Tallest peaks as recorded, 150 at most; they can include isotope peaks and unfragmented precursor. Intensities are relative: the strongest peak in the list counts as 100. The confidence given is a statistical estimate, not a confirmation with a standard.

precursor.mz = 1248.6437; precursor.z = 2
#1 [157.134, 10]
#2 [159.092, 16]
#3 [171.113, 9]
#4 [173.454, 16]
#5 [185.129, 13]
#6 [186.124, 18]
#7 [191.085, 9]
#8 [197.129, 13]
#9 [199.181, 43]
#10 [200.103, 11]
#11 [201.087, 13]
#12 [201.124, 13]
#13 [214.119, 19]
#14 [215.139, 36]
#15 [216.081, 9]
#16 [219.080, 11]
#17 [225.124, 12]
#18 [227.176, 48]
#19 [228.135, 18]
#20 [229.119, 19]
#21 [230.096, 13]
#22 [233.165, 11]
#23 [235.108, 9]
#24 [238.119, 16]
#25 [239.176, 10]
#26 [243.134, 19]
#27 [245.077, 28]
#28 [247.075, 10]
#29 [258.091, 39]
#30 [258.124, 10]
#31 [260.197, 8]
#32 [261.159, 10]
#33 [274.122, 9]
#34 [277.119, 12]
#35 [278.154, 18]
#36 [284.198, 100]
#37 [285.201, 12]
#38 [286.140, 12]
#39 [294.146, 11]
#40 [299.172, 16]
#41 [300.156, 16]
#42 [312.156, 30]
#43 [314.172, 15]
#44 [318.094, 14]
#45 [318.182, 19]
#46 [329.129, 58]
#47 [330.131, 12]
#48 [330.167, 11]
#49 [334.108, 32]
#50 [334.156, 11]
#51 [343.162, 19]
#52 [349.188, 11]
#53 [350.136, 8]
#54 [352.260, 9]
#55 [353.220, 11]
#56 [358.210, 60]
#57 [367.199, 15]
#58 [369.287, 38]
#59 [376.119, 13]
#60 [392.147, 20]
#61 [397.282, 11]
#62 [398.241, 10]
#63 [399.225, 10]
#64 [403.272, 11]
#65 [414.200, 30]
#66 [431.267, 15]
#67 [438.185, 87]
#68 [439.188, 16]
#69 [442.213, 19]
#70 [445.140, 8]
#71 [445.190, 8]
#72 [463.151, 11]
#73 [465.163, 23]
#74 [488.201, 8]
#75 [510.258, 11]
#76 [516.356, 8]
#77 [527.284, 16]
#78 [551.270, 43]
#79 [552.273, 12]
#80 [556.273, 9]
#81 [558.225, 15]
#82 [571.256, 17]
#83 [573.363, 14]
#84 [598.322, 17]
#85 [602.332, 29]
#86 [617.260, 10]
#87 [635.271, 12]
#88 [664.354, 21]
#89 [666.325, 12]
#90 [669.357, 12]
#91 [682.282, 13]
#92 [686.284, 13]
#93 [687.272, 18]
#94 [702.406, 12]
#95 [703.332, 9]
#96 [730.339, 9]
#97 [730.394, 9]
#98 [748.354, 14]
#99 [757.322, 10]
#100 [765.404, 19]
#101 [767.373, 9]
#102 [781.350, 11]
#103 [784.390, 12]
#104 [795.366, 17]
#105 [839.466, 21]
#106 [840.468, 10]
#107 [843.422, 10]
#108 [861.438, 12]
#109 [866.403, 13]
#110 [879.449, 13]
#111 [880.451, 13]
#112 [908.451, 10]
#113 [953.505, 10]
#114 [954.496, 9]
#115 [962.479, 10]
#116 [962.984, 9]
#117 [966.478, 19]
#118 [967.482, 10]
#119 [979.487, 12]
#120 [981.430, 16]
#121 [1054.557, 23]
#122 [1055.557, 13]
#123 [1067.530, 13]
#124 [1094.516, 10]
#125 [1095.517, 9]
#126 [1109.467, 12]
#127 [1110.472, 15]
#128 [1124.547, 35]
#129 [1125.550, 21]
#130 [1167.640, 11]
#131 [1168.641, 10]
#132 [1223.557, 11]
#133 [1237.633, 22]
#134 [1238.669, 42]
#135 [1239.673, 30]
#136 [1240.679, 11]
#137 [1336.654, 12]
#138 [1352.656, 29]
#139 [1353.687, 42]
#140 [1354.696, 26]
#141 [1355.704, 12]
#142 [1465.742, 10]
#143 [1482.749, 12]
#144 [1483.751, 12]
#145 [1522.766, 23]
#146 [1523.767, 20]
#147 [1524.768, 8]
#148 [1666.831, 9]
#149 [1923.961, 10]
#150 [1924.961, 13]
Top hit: LLGIFSDDLGIDLGTSNTLIC(cam)MK
Posterior probability: 0.50
Could also be: ILGIFSDDLGIDLGTSNTLIC(cam)MK (0.50)
Mass alone cannot separate the I and L versions.
Precursor neutral mass: 2495.273 Da
Fragment matches (first sequence): 199.18 a_2+, 227.18 b_2+, 278.15 y_2+, 284.20 b_3+, 285.20 b_3+ 13C, 286.14 int DLG, 318.09 int SDD, 318.18 int GIF, 350.14 int FSD, 369.29 a_4+, 397.28 b_4+, 399.23 int DLGI, 431.27 int LGIF, 438.19 y_3+, 439.19 y_3+ 13C, 465.16 int FSDD, 551.27 y_4+, 552.27 y_4+ 13C, 664.35 y_5+, 765.40 y_6+, 843.42 b_8-H2O+, 861.44 b_8+, 879.45 y_7+, 880.45 y_7+ 13C, 966.48 y_8+, 967.48 y_8+ 13C, 1067.53 y_9+, 1124.55 y_10+, 1125.55 y_10+ 13C, 1237.63 y_11+, 1352.66 y_12+, 1465.74 y_13+, 1522.77 y_14+, 1523.77 y_14+ 13C, 1524.77 y_14+ 13C2
Further peaks fit a co-eluting peptide: ELSMDEFWALNVEAIAPC(cam)ALENAITNHEAELIK (3+), giving 243.13 b_2+, 260.20 y_2+, 330.17 b_3+, 573.36 y_5+, 702.41 y_6+, 839.47 y_7+, 953.51 y_8+, 1054.56 y_9+, 1109.47 b_9+, 1167.64 y_10+

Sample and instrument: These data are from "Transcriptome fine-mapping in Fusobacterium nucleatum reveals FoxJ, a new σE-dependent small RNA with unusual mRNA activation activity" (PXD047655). Species of origin: Fusobacterium nucleatum subsp. nucleatum ATCC 23726. Recorded for this sample: strain: ATCC 23726; material: cells; genome: NZ_CP028109.1. The digest was prepared with trypsin. Instrument = Orbitrap Fusion; fragmentation = HCD.